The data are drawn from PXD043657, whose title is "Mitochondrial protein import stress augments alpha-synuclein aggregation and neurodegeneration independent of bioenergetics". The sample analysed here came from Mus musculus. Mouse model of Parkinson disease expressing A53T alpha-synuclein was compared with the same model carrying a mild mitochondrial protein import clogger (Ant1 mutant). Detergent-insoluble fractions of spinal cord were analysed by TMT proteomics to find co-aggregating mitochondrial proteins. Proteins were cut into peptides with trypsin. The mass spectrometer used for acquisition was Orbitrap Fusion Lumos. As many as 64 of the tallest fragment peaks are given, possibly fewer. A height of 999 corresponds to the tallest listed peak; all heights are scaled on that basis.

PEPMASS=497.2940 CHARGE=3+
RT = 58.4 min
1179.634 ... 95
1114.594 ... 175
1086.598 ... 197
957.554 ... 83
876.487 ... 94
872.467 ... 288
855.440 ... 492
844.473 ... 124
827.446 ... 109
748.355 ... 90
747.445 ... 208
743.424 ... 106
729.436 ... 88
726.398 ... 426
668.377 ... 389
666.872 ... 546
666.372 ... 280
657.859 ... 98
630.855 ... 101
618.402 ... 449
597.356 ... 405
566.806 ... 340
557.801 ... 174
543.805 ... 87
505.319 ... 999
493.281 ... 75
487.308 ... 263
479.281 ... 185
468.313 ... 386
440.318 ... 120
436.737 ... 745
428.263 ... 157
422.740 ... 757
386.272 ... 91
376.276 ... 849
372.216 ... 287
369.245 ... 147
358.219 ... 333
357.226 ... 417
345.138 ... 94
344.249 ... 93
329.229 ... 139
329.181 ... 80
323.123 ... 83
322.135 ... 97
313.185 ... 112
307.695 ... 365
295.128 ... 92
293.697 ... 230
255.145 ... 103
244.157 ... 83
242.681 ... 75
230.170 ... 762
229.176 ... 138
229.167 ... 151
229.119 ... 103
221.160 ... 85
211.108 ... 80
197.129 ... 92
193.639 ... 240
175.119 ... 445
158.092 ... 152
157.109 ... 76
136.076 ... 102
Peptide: [+229.1629]-RVEEELEK[+229.1629]
Conf.: 99%
Modifications: a TMT 6/10/11-plex tag on the N-terminus and a TMT 6/10/11-plex tag on K8
Formula: C59[13C]8H114N14[15N]2O21
Precursor error: +3.2 ppm
Matched intensity: 56%
Protein: Arginine and glutamate-rich protein 1 (Arglu1, Q3UL36)
Order not shown by the fragments: V2-E3
Identified fragments: 376.28 -> y1+, 505.32 -> y2+, 618.40 -> y3+, 747.45 -> y4+, 876.49 -> y5+, 386.27 -> b1+, 193.64 -> b1++, 307.70 -> b3++, 743.42 -> b4+, 372.22 -> b4++, 872.47 -> b5+, 436.74 -> b5++, 493.28 -> b6++, 1114.59 -> b7+, 557.80 -> b7++, 487.31 -> y2-H2O+, 244.16 -> y2-H2O++, 729.44 -> y4-H2O+, 468.31 -> b2-NH3+, 597.36 -> b3-NH3+, 726.40 -> b4-NH3+, 855.44 -> b5-NH3+, 844.47 -> a5+, 1086.60 -> a7+, 211.11 -> int(VE-H2O), 229.12 -> int(VE), 230.17 -> intact tag